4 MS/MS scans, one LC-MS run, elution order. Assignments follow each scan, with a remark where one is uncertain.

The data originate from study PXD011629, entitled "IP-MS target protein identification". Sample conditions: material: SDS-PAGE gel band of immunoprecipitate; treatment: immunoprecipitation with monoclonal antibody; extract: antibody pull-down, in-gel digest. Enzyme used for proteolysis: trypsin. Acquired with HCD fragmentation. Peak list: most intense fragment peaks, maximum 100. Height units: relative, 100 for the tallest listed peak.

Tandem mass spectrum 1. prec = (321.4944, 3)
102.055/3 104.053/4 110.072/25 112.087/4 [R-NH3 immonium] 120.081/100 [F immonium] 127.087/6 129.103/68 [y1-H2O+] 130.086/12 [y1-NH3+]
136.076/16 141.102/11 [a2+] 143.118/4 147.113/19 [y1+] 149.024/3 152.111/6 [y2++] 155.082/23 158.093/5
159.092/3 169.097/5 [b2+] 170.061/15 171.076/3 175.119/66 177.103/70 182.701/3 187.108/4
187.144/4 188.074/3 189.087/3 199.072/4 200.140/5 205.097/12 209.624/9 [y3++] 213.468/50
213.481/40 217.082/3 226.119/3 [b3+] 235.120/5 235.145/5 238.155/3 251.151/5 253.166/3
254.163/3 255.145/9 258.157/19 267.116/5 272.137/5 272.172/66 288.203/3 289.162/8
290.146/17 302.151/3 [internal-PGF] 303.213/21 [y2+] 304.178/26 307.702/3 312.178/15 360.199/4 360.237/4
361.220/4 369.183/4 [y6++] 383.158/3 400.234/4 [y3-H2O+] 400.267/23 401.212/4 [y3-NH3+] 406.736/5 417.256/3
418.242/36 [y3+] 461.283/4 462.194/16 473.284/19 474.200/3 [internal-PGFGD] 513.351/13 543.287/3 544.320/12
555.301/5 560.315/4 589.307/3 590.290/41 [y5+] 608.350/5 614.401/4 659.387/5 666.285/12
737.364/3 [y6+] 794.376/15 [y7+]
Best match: APGFGDN(deam)RK
Confidence: 99%
Close rivals: none
Measured neutral mass: 961.461 Da

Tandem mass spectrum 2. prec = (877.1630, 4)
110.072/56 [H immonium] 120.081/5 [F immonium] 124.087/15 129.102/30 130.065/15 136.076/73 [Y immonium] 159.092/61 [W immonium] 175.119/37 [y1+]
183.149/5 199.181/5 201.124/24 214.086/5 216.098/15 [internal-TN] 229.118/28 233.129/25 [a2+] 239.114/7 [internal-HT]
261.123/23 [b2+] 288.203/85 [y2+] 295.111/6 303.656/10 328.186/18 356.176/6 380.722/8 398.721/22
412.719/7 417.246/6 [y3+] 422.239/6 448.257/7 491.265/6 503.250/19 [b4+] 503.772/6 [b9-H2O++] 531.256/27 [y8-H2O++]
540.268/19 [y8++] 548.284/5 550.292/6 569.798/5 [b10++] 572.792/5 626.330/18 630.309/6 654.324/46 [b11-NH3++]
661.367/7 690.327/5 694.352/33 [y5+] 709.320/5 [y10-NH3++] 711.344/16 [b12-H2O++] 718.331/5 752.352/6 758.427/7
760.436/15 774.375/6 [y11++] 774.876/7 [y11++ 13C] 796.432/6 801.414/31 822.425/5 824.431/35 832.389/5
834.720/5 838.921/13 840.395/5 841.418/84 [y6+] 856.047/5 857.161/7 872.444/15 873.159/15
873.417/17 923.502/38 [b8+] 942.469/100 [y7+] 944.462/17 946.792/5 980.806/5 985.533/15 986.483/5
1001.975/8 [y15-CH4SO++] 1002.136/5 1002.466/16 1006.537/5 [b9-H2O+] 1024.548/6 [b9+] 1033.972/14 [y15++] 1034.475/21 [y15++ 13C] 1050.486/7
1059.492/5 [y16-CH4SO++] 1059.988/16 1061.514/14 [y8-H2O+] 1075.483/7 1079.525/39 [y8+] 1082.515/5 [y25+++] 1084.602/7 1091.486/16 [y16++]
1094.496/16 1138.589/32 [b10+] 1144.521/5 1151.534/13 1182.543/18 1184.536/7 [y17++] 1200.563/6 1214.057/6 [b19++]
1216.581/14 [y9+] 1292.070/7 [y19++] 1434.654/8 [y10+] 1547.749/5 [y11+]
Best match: YPIEHGIITNWDDM(ox)EKIW(diox)HHTFYNELR
Confidence: 90%
Close rivals: none
Measured neutral mass: 3504.623 Da

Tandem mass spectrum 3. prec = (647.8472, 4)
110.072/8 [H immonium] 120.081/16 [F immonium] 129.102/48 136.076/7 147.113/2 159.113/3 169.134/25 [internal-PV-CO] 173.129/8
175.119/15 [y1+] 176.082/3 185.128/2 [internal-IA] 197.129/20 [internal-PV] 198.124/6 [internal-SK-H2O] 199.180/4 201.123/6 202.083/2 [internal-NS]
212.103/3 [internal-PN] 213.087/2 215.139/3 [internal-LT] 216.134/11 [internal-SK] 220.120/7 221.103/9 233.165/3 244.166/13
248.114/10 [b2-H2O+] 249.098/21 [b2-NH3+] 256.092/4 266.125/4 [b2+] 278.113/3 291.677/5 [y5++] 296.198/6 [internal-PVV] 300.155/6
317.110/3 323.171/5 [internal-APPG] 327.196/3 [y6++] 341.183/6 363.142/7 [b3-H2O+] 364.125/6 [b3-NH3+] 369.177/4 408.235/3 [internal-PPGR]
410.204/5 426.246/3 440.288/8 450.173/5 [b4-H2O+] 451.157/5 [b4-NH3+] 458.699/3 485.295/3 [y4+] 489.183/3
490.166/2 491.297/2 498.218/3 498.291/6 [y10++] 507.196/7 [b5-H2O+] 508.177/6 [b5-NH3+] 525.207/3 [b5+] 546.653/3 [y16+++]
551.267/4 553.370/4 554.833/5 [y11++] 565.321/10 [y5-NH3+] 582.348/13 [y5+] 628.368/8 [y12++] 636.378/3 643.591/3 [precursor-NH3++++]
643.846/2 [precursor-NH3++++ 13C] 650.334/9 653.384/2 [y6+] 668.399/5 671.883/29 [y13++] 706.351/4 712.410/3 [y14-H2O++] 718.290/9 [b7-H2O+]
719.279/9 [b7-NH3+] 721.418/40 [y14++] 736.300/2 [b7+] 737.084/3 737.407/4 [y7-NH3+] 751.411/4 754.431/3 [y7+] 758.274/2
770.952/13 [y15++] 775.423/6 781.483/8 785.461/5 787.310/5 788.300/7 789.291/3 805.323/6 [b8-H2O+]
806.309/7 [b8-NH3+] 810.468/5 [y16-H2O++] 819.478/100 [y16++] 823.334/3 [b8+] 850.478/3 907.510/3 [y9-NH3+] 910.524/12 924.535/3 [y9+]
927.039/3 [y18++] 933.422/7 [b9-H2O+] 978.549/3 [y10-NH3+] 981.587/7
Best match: QHN(deam)SGPNSKPVVSFIAGLTAPPGRR
Confidence: 95%
Close rivals: none
Protein: Succinate--CoA ligase [ADP/GDP-forming] subunit alpha, mitochondrial (SUCLG1, P53597)
Measured neutral mass: 2587.360 Da

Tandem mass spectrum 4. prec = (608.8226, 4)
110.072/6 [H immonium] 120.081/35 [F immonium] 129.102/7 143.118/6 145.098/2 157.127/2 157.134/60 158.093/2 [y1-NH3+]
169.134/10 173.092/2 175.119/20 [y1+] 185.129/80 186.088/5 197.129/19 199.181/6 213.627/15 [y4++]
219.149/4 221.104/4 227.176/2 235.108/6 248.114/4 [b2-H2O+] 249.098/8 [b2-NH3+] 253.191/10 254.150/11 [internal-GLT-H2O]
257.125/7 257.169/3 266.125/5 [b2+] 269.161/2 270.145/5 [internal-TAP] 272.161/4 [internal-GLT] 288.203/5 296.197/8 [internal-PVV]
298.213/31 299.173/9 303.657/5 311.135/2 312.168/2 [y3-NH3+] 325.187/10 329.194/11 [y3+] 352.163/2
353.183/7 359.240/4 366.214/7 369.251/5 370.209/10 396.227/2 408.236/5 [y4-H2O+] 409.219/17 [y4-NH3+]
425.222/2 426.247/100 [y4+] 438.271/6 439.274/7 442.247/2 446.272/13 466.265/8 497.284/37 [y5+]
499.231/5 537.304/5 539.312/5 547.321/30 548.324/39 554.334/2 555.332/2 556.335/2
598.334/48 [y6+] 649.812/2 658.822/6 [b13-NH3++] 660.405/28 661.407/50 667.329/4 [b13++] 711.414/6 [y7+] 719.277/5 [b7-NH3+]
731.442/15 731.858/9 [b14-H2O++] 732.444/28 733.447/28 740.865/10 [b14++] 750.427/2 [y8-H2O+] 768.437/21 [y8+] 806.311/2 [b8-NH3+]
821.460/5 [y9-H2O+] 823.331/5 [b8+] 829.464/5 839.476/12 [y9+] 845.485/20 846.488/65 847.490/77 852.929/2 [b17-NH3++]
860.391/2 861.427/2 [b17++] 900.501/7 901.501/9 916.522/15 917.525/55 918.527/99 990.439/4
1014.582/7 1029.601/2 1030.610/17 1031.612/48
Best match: QHNSGPN(deam)SKPVVSFIAGLTAPPGR
Confidence: 45%
Close rivals: QHN(deam)SGPNSKPVVSFIAGLTAPPGR, 45%
Same sequence; the site is what is uncertain.
Protein: Succinate--CoA ligase [ADP/GDP-forming] subunit alpha, mitochondrial (SUCLG1, P53597)
Measured neutral mass: 2431.261 Da